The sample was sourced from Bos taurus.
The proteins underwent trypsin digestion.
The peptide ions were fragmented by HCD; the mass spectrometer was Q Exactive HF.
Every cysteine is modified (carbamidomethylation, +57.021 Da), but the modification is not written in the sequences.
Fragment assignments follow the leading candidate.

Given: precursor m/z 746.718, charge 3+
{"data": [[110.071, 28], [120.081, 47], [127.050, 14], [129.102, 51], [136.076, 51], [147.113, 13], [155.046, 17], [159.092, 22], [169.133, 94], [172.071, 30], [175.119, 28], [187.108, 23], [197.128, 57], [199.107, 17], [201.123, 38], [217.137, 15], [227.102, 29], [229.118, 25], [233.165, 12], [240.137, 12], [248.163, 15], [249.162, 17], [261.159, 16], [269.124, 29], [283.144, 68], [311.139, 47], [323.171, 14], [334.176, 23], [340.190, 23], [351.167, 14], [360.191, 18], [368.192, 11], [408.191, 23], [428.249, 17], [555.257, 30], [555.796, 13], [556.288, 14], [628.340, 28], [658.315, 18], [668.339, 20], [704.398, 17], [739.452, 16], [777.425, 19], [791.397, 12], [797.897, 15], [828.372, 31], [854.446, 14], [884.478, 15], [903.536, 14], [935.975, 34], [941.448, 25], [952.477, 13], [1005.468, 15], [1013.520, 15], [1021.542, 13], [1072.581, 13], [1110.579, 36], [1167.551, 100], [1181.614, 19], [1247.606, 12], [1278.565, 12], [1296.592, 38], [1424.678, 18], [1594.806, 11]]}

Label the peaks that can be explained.
  1167.551 y9
  136.076 imm. Y
  129.102 y1-H2O
  120.081 imm. F
  1296.592 y10
  935.975 y15^2
  828.372 y6
  555.257 y4
  172.071 b2
  269.124 b3
  941.448 y7
  408.191 y3
  334.176 int YLG
  668.339 y5
  1424.678 y11
  360.191 int PVY
  428.249 int GLKE
  155.046 b2-NH3
  248.163 y2
  797.897 y13^2
  351.167 b4-NH3
  854.446 y14^2
  147.113 y1
  1278.565 y10-H2O
  1594.806 y13
  368.192 b4

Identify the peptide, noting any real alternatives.
GNPVYLGLKEPELCLFCTK 0.99

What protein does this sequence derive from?
Interleukin-1 (IL36A, A0AAA9TVE5), residues 79 to 97.

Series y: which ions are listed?
y1, y2, y3, y4, y5, y6, y7, y9, y10, y11, y13, y14 and y15.

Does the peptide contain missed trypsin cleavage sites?
1 in total, after K9.